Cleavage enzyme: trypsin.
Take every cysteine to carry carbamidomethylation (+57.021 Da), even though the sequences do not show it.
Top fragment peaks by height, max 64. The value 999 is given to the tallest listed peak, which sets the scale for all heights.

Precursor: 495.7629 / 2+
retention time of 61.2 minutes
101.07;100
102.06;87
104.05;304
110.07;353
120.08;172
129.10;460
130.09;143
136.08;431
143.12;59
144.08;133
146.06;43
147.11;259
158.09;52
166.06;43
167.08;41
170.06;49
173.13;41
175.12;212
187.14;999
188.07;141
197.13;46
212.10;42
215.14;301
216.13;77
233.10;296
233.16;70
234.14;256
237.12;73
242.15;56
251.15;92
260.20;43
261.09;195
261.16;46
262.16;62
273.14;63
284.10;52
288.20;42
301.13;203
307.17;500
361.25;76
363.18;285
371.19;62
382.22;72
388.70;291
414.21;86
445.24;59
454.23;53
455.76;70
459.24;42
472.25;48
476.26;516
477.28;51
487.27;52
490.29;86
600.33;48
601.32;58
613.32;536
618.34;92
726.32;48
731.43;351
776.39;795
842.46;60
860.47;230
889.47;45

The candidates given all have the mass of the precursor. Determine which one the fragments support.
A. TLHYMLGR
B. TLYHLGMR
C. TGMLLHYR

The peptide is TLYHLGMR (B).

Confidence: 99%
Matched peaks: imm. M = 104.05, imm. H = 110.07, imm. Y = 136.08, y1-NH3 = 158.09, y1 = 175.12, a2 = 187.14, b2-H2O = 197.13, b2 = 215.14, int(HL) = 251.15, int(YH-CO) = 273.14, int(YH) = 301.13, y5 2+ = 307.17, y3 = 363.18, y6 2+ = 388.70, int(LYH) = 414.21, y7 2+ = 445.24, y4-NH3 = 459.24, y4 = 476.26, y5 = 613.32, y6 = 776.39, y7 = 889.47